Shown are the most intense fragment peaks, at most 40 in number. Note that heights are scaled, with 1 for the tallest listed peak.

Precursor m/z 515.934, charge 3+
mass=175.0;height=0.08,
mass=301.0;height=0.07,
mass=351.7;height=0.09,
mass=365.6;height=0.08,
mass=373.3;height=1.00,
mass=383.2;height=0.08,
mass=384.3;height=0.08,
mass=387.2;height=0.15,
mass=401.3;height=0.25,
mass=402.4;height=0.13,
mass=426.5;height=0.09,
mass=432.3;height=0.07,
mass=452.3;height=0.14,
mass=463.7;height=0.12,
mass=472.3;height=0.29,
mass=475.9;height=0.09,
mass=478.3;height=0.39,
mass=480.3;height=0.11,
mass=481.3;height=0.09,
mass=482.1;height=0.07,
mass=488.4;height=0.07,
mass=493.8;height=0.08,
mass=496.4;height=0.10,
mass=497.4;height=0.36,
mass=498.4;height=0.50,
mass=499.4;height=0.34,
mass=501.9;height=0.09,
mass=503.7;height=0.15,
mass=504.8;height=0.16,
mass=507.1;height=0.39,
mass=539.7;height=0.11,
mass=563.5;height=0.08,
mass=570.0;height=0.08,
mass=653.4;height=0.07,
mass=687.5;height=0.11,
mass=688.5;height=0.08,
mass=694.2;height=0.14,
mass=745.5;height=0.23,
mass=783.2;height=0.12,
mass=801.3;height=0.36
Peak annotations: 175.0: y1; 745.5: y6; 373.3: y6++; 501.9: y9++; 801.3: b8; 401.3: b8++ or a4
ID: EAIDDSGIPFVNLR
Match probability: 0.90
Molecular formula: C68H108N18O23
Monoisotopic mass: 1544.7835 Da
Explained intensity: 28%
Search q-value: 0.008
Measured neutral mass: 1544.780 Da

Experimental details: The sample material stems from Verticillium longisporum. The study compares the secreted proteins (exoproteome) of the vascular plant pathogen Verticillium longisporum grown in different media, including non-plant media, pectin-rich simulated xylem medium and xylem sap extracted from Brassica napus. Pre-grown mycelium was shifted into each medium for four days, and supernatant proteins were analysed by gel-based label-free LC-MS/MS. Recorded for this sample: strain: Vl43; material: culture supernatant (exoproteome); medium: simulated xylem medium; time: 4 days in test medium after 4 days pre-culture. Cleaved with trypsin. Spectra from LTQ Orbitrap Velos, fragmentation method CID. The fragment scans are low resolution (about ±0.5 m/z).